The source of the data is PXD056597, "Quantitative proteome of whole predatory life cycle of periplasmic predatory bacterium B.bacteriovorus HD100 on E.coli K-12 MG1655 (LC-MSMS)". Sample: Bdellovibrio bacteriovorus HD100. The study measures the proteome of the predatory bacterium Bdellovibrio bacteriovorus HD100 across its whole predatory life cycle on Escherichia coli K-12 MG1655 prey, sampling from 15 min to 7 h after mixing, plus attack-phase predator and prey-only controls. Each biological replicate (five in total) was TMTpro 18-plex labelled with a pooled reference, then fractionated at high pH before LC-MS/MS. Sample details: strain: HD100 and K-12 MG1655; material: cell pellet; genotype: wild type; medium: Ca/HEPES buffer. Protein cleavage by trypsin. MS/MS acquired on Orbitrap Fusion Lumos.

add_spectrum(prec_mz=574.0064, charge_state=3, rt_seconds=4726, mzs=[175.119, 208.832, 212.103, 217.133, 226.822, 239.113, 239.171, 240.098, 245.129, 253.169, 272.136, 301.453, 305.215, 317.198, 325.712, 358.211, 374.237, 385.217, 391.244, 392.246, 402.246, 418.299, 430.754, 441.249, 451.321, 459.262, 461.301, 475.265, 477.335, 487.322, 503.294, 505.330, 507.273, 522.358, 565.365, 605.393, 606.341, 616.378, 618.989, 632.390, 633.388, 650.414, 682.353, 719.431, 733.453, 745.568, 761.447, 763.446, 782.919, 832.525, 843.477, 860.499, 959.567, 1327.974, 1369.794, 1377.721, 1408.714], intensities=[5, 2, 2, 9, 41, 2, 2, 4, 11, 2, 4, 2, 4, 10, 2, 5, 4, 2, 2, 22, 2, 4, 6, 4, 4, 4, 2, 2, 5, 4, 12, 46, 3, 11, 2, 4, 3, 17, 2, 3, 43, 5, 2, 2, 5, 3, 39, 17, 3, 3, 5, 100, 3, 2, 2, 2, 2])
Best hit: (+304.21)-SIQQVPFITLNR [near certain]
Modified residues: a TMTpro tag on the N-terminus; Elemental formula: C72[13C]7H131N19[15N]2O21; Precursor mass error: -1.8 ppm; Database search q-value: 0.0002; Protein: DegT/DnrJ/EryC1/StrS family protein (Bd2251, Q6MKX5); Species: Bdellovibrio bacteriovorus; Observed mass: 1718.997 Da
Ions assigned:
175.119  y_1
402.246  y_3
503.294  y_4
616.378  y_5
763.446  y_6
860.499  y_7
430.754  y_7++
959.567  y_8
392.246  b_1
505.330  b_2
633.388  b_3
761.447  b_4
272.136  y_2-NH3
385.217  y_3-NH3
487.322  b_2-H2O
477.335  a_2
605.393  a_3
733.453  a_4
217.133  internal PF-CO
245.129  internal PF
358.211  internal PFI
459.262  internal PFIT
305.215  cleaved tag